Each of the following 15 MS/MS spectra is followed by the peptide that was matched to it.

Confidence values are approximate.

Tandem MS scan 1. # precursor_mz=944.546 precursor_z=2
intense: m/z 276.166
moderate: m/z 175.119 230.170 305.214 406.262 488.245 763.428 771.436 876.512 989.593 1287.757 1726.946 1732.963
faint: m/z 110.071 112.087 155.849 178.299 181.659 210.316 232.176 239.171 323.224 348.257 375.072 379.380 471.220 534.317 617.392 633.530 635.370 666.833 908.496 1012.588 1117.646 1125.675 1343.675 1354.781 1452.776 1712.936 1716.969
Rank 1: (+304.21)-TQTQILQGLIPDTR, probability 99%
Formula: C76[13C]7H143N21[15N]2O26
Stretches of unproven order: G8-L9, P11-D12
Peaks accounted for:
112.087 → imm R-17
175.119 → y1
276.166 → y2
305.214 → intact tag
406.262 → b1
471.220 → y4-17
488.245 → y4
534.317 → b2
635.370 → b3
763.428 → b4
771.436 → y7
876.512 → b5
989.593 → b6
1012.588 → y9
1117.646 → b7
1125.675 → y10
1287.757 → b9
1354.781 → y12

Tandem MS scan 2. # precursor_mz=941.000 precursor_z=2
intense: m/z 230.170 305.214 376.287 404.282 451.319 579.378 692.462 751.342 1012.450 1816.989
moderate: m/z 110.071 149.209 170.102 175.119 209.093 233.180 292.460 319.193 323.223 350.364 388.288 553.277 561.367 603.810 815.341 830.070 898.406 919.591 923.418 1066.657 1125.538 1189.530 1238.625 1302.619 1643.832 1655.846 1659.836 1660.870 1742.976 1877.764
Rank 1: [+304.2071]-VC[+45.9877]M[+15.9949]DFNIIQK[+304.2071], probability 90%
Peaks accounted for:
305.214 → intact tag
376.287 → a1
404.282 → b1
451.319 → y1
553.277 → b2
561.367 → y2-18
579.378 → y2
692.462 → y3
751.342 → b4-64
815.341 → b4
898.406 → b5-64
919.591 → y5
1012.450 → b6-64
1066.657 → y6
1125.538 → b7-64
1189.530 → b7
1238.625 → b8-64
1302.619 → b8

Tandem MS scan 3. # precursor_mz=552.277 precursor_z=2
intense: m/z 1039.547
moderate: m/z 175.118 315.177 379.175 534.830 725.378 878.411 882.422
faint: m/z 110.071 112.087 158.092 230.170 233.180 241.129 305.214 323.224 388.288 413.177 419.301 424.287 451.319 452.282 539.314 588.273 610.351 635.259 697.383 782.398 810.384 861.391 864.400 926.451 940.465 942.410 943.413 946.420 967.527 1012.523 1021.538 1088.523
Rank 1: (+304.21)-FSADGM(+15.99)R, probability 99%
Formula: C40[13C]7H75N11[15N]2O15S
Stretches of unproven order: none
Peaks accounted for:
112.087 → imm R-17
158.092 → y1-17
175.118 → y1
305.214 → intact tag
315.177 → y3-64
379.175 → y3
424.287 → a1
452.282 → b1
539.314 → b2
588.273 → y6-64
610.351 → b3
697.383 → a4
725.378 → b4
782.398 → b5

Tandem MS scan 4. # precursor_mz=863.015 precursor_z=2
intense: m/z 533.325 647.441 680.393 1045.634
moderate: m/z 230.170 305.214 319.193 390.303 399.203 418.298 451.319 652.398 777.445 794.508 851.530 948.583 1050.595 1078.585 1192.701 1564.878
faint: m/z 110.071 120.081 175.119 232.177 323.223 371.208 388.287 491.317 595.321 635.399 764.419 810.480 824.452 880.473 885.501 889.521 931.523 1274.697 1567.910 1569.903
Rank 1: (+304.21)-LDFPPGFPVK(+304.21), probability 99%
Formula: C72[13C]14H131N13[15N]4O19
Stretches of unproven order: P8-V9
Peaks accounted for:
120.081 → imm F
305.214 → intact tag
390.303 → a1
399.203 → int. FPPG
418.298 → b1
451.319 → y1
533.325 → b2
595.321 → int. PPGFPV
647.441 → y3
652.398 → a3
680.393 → b3
777.445 → b4
794.508 → y4
851.530 → y5
931.523 → b6
948.583 → y6
1045.634 → y7
1050.595 → a7
1078.585 → b7
1192.701 → y8
1274.697 → b9

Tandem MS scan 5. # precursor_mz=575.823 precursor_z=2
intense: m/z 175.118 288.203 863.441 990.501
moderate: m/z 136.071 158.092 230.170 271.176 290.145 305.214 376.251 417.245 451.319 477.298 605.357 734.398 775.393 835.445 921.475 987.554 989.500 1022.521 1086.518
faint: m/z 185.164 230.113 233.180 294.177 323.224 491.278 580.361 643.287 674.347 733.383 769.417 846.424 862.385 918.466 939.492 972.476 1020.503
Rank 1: (+304.21)-ATQEELR, probability 99%
Formula: C42[13C]7H84N12[15N]2O17
Stretches of unproven order: none
Peaks accounted for:
158.092 → y1-17
175.118 → y1
230.113 → int. TQ
271.176 → y2-17
288.203 → y2
305.214 → intact tag
376.251 → b1
417.245 → y3
477.298 → b2
605.357 → b3
674.347 → y5
734.398 → b4
775.393 → y6
835.445 → a5
863.441 → b5

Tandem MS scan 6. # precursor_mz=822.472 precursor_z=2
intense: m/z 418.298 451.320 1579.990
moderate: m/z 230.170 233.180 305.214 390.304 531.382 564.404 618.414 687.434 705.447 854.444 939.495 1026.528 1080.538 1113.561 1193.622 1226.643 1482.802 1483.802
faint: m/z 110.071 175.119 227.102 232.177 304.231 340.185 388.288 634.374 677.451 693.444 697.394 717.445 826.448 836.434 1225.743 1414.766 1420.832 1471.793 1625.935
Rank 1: [+304.2071]-ILSSC[+45.9877]PEIK[+304.2071], probability 90%
Peaks accounted for:
227.102 → int. PE
305.214 → intact tag
340.185 → int. PEI
390.304 → a1
418.298 → b1
451.320 → y1
531.382 → b2
564.404 → y2
618.414 → b3
677.451 → a4
687.434 → b4-18
693.444 → y3
705.447 → b4
826.448 → a5
836.434 → b5-18
854.444 → b5
939.495 → y5
1026.528 → y6
1080.538 → b7
1113.561 → y7
1193.622 → b8
1226.643 → y8

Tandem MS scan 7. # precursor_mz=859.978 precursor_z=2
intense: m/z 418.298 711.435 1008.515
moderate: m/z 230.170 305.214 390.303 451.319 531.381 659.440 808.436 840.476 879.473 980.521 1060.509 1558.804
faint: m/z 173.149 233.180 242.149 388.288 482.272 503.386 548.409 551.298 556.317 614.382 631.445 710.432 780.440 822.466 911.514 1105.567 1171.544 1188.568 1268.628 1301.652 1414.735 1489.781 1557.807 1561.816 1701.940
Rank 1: [+304.2071]-LLQC[+45.9877]AEPYK[+304.2071], probability 90%
Peaks accounted for:
242.149 → int. LQ
305.214 → intact tag
390.303 → a1
418.298 → b1
451.319 → y1
503.386 → a2
531.381 → b2
614.382 → y2
631.445 → a3
659.440 → b3
711.435 → y3
780.440 → a4
808.436 → b4
822.466 → y4-18
840.476 → y4
879.473 → b5
911.514 → y5
980.521 → a6
1008.515 → b6
1060.509 → y6
1105.567 → b7
1171.544 → y7-17
1188.568 → y7
1268.628 → b8
1301.652 → y8

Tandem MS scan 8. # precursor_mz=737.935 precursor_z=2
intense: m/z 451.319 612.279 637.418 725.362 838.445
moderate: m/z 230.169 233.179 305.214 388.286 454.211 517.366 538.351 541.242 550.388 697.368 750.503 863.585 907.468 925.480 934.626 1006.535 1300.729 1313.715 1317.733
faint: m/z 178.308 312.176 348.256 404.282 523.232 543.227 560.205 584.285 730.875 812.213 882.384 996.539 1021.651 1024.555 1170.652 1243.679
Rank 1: [+304.2071]-C[+45.9877]SALLSVK[+304.2071], probability 90%
Peaks accounted for:
305.214 → intact tag
451.319 → y1
454.211 → b1
523.232 → b2-18
541.242 → b2
550.388 → y2
584.285 → a3
612.279 → b3
637.418 → y3
697.368 → a4
725.362 → b4
750.503 → y4
838.445 → b5
863.585 → y5
907.468 → b6-18
925.480 → b6
934.626 → y6
1006.535 → b7-18
1021.651 → y7
1024.555 → b7

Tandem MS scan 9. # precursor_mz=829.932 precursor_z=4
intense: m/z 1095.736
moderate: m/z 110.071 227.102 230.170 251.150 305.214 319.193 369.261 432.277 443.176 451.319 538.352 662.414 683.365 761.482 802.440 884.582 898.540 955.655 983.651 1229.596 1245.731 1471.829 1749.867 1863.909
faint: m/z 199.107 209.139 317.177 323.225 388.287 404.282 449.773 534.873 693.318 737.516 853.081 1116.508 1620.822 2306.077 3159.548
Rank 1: [+304.2071]-K[+304.2071]FVLC[+45.9877]PEC[+45.9877]ENPETDLHVNPK[+304.2071], probability 90%
Peaks accounted for:
110.071 → imm H
199.107 → int. PE-28
227.102 → int. PE
251.150 → int. LH
305.214 → intact tag
369.261 → b1(2+)
443.176 → int. PETD
449.773 → y5(2+)
451.319 → y1
662.414 → y3
693.318 → int. PETDLH
737.516 → b1
761.482 → y4
884.582 → b2
898.540 → y5
955.655 → a3
983.651 → b3
1245.731 → b5
1471.829 → b7
1620.822 → b8
1749.867 → b9
1863.909 → b10
2306.077 → b14

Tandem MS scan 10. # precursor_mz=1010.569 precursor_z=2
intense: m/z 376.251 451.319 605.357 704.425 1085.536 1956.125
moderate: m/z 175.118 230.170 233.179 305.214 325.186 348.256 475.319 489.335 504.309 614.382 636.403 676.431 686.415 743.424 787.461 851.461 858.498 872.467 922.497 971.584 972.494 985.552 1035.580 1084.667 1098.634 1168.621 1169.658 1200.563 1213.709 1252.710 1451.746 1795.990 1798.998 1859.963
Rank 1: (+304.21)-AQTVM(+15.99)ALLEEYK(+304.21), probability 99%
Formula: C78[13C]14H152N16[15N]4O27S
Stretches of unproven order: none
Peaks accounted for:
305.214 → intact tag
348.256 → a1
376.251 → b1
451.319 → y1
504.309 → b2
605.357 → b3
614.382 → y2
676.431 → a4
686.415 → b4-18
704.425 → b4
743.424 → y3
787.461 → b5-64
851.461 → b5
858.498 → b6-64
872.467 → y4
922.497 → b6
971.584 → b7-64
985.552 → y5
1035.580 → b7
1084.667 → b8-64
1098.634 → y6
1213.709 → b9-64
1252.710 → y8-64

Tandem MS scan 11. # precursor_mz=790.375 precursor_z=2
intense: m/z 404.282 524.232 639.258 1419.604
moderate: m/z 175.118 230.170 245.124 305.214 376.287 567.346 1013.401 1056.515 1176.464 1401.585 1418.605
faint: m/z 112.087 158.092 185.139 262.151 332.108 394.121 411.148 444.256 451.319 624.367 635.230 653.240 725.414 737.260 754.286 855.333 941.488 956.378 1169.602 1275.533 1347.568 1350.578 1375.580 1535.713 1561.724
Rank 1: [+304.2071]-VYGTTDDLC[+45.9877]SR, probability 90%
Peaks accounted for:
112.087 → imm R-17
158.092 → y1-17
175.118 → y1
245.124 → y2-17
262.151 → y2
305.214 → intact tag
332.108 → int. TDD
376.287 → a1
394.121 → y3-17
404.282 → b1
411.148 → y3
524.232 → y4
567.346 → b2
624.367 → b3
639.258 → y5
725.414 → b4
737.260 → y6-17
754.286 → y6
855.333 → y7
941.488 → b6
956.378 → y8
1013.401 → y9
1056.515 → b7
1169.602 → b8
1176.464 → y10

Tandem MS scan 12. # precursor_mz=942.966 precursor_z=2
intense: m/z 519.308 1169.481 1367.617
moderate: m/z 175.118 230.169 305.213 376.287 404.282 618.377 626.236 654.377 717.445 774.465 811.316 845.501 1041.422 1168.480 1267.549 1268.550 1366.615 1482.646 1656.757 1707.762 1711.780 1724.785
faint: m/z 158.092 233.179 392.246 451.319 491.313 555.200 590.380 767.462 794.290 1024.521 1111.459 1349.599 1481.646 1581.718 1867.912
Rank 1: [+304.2071]-VDVVGATQGQAGSC[+45.9877]SR, probability 90%
Peaks accounted for:
158.092 → y1-17
175.118 → y1
305.213 → intact tag
376.287 → a1
404.282 → b1
491.313 → a2
519.308 → b2
555.200 → y5
590.380 → a3
618.377 → b3
626.236 → y6
717.445 → b4
774.465 → b5
794.290 → y8-17
811.316 → y8
845.501 → b6
1111.459 → y11
1168.480 → y12
1267.549 → y13
1349.599 → y14-17
1366.615 → y14
1481.646 → y15

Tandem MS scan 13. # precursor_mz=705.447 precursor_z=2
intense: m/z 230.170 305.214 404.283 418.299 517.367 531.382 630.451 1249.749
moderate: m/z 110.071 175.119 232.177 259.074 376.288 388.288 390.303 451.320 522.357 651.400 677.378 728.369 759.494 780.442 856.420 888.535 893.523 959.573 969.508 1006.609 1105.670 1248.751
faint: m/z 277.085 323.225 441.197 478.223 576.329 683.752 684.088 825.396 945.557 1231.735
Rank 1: (+304.21)-VLLEEAK(+304.21), probability 99%
Formula: C52[13C]14H114N10[15N]4O18
Stretches of unproven order: none
Peaks accounted for:
305.214 → intact tag
376.288 → a1
404.283 → b1
451.320 → y1
517.367 → b2
522.357 → y2
630.451 → b3
651.400 → y3
759.494 → b4
780.442 → y4
888.535 → b5
893.523 → y5
959.573 → b6
1006.609 → y6

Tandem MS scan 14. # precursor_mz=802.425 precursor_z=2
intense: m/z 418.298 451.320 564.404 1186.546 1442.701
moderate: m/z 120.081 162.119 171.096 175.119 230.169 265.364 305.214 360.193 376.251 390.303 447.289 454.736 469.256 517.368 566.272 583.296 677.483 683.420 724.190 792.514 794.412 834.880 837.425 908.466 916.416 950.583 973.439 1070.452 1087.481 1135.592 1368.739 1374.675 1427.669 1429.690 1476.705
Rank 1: [+304.2071]-LVNGC[+45.9877]ALNFFR, probability 90%
Peaks accounted for:
120.081 → imm F
175.119 → y1
305.214 → intact tag
390.303 → a1
418.298 → b1
469.256 → y3
517.368 → b2
566.272 → y4-17
583.296 → y4
837.425 → b5
908.466 → b6
916.416 → y7
973.439 → y8
1070.452 → y9-17
1087.481 → y9
1135.592 → b8
1186.546 → y10

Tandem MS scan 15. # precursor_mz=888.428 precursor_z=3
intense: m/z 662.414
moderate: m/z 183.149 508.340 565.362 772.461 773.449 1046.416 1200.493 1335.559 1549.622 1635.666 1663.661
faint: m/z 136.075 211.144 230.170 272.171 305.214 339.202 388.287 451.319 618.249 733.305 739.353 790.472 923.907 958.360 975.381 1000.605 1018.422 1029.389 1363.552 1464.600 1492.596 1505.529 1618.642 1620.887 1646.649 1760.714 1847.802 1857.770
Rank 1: [+304.2071]-RC[+45.9877]ESC[+45.9877]APGYEGNPIQPGGK[+304.2071], probability 90%
Peaks accounted for:
136.075 → imm Y
183.149 → int. PI-28
211.144 → int. PI
305.214 → intact tag
339.202 → int. PIQ
451.319 → y1
508.340 → y2
565.362 → y3
618.249 → int. PGYEGN
662.414 → y4
739.353 → b3
773.449 → y5-17
790.472 → y5
958.360 → b5-17
975.381 → b5
1000.605 → y7
1018.422 → a6
1029.389 → b6-17
1046.416 → b6
1200.493 → b8
1335.559 → a9
1363.552 → b9
1464.600 → a10
1492.596 → b10
1549.622 → b11
1635.666 → a12
1646.649 → b12-17
1663.661 → b12
1760.714 → b13

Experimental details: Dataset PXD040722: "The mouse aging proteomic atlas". The biological source of the sample is Mus musculus. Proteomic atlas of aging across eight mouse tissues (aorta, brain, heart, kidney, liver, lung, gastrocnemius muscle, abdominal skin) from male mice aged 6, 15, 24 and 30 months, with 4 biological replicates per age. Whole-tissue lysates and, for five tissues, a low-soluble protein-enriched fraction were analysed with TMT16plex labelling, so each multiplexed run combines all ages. The digest was prepared with trypsin. The mass spectrometer used for acquisition was Orbitrap Fusion Lumos.